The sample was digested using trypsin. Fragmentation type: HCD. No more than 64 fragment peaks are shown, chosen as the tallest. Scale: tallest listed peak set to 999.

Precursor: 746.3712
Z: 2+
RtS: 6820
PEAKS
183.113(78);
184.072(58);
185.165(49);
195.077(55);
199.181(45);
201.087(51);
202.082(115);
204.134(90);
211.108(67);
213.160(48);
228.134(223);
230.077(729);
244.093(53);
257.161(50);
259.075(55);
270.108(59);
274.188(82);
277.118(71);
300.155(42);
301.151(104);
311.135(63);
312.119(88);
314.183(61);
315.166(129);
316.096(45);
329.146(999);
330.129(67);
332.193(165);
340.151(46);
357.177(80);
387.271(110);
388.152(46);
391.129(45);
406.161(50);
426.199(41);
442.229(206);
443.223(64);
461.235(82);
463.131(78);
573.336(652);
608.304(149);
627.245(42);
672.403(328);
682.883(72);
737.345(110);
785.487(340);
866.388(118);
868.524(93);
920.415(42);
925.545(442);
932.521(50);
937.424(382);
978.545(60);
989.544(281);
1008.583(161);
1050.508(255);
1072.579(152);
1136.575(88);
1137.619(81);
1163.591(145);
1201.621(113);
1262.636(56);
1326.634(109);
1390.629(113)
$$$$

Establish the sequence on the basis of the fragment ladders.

The precursor is at m/z 746.3712, its charge is 2+, and its neutral mass is 1490.728 Da.

y series | from C-terminus | start H2O + H+ (19.018):
y2 204.134: +185.116 = a gap that could be G + K
y3 332.193: +128.059 = Q
y4 461.235: +129.042 = E
y5 608.304: +147.069 = F
y6 737.345: +129.041 = E
y7 866.388: +129.043 = E
y8 937.424: +71.036 = A
y9 1050.508: +113.084 = L/I
y10 1163.591: +113.083 = L/I
Whole peptide (MH+) minus the last y ion: 328.14 = residues not identified by this step

For the b series, read from the N-terminus and start from a proton (1.007):
b2 230.077: +229.070 = a gap that could be D + N
b3 329.146: +99.069 = V
b4 442.229: +113.083 = L/I

Result: [229.070]VLLAEEFEQ[185.116], incomplete where a mass is shown. L = Leu or Ile.

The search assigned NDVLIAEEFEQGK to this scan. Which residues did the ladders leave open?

229.070 Da is ND, whose residues add up to 229.070.
185.116 Da is GK, whose residues add up to 185.116.
Whole peptide: calculated 1490.725 Da, measured 1490.728.

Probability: 99%
Fragment matches:
b3 329.146
b2 230.077
y8 937.424
y9 1050.508
b4 442.229
y3 332.193
y5 608.304
y10 1163.591
y3-NH3 315.166
y7 866.388
a2 202.082
y6 737.345
a3 301.151
y2 204.134
b3-NH3 312.119
y4 461.235
internal-EF 277.118
internal-AEE 330.129
y4-H2O 443.223
b3-H2O 311.135
y3-H2O 314.183
internal-AE 201.087
internal-EEF 406.161
internal-VL-CO 185.165
internal-VL 213.160
internal-EEF-H2O 388.152
Likely interfering peptide: LNEM(ox)GM(ox)LVGEIVR [z=2] - b2 228.134, y2 274.188, b3 357.177, y3 387.271, y5 573.336, y6 672.403, y7 785.487, y8 932.521, y9 989.544, y10 1136.575